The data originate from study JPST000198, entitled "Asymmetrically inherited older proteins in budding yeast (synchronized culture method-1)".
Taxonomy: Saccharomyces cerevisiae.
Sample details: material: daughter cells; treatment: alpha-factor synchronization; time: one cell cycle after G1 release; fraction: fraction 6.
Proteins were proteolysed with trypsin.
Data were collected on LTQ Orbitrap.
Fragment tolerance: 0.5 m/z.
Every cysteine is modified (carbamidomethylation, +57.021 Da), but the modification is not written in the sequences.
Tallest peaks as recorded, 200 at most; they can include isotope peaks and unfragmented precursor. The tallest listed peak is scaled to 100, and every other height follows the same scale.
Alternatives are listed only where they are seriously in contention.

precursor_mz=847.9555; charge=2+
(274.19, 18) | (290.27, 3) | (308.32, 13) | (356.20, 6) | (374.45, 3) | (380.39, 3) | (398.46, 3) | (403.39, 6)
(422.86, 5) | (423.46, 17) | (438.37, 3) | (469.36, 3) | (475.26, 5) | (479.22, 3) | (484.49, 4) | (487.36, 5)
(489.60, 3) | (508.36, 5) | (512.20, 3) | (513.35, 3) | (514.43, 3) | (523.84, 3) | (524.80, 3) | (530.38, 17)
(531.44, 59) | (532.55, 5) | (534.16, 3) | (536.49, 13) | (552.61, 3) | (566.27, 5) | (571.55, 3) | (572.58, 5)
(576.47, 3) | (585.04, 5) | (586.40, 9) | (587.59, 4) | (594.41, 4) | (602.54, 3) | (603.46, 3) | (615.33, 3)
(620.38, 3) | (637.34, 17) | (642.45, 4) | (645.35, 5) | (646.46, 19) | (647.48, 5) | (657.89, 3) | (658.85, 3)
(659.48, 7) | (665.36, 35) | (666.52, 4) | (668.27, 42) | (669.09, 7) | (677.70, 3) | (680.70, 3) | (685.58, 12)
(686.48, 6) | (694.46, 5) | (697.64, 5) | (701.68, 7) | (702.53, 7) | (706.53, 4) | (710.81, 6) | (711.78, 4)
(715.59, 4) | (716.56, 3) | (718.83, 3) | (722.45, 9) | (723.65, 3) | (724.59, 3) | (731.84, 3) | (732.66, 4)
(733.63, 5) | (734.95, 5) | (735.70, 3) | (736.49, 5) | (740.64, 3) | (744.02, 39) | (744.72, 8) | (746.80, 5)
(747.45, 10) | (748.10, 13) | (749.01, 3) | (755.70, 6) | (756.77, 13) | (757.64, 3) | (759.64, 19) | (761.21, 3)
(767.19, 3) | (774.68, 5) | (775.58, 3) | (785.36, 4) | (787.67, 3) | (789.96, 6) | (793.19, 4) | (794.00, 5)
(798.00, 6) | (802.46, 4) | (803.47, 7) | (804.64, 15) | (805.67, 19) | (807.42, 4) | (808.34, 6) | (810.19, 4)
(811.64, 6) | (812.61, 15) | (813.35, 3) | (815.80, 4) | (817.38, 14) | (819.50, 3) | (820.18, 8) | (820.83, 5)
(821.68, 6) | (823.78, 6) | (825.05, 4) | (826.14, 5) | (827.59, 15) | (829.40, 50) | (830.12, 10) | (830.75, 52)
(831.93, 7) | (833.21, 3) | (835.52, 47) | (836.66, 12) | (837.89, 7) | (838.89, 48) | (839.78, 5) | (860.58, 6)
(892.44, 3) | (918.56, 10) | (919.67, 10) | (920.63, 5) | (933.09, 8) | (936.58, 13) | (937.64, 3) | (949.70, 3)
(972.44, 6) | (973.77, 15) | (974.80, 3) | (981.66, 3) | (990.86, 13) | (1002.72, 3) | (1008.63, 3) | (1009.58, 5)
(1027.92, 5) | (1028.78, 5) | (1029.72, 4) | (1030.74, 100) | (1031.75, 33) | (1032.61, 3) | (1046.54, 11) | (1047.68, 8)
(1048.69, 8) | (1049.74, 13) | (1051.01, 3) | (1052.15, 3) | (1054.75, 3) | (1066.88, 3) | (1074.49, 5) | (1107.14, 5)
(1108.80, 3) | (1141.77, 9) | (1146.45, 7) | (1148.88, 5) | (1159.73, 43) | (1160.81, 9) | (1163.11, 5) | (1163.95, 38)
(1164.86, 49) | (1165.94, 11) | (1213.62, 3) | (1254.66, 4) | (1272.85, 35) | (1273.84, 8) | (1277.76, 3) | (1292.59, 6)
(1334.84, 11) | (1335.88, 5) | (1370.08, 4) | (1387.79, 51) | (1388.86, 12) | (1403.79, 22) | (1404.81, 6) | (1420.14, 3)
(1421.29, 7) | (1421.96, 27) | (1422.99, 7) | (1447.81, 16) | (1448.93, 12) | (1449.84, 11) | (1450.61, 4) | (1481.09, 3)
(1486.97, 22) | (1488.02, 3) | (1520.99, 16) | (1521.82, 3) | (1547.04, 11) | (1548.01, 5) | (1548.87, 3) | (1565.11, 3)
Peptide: AHVDLEGLTLDKEVR (prob. 0.99)
PTMs: none | Molecular formula: C73H123N21O25 | Monoisotopic mass: 1693.8999 Da | Cleavages seen: 14 of 14 | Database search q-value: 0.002 | Measured neutral mass: 1693.896 Da
Marked peaks: 274.19 y2, 290.27 b3-H2O, 308.32 b3, 403.39 y3, 423.46 b4, 508.36 a5, 531.44 y4, 532.55 y4 isotope, 536.49 b5, 637.34 a6 or y11++, 646.46 y5, 665.36 b6, 666.52 b6 isotope, 722.45 b7, 723.65 b7 isotope, 744.02 y13++, 759.64 y6, 812.61 y14++, 835.52 b8, 836.66 b8 isotope, 838.89 prec-H2O++, 860.58 y7, 918.56 b9-H2O, 936.58 b9, 937.64 b9 isotope, 973.77 y8, 974.80 y8 isotope, 1030.74 y9, 1031.75 y9 isotope, 1049.74 b10, 1141.77 y10-H2O, 1159.73 y10, 1160.81 y10 isotope, 1164.86 b11, 1165.94 b11 isotope, 1272.85 y11, 1273.84 y11 isotope, 1387.79 y12, 1388.86 y12 isotope, 1403.79 b13-H2O, 1421.96 b13, 1422.99 b13 isotope, 1486.97 y13, 1488.02 y13 isotope, 1520.99 b14, 1521.82 b14 isotope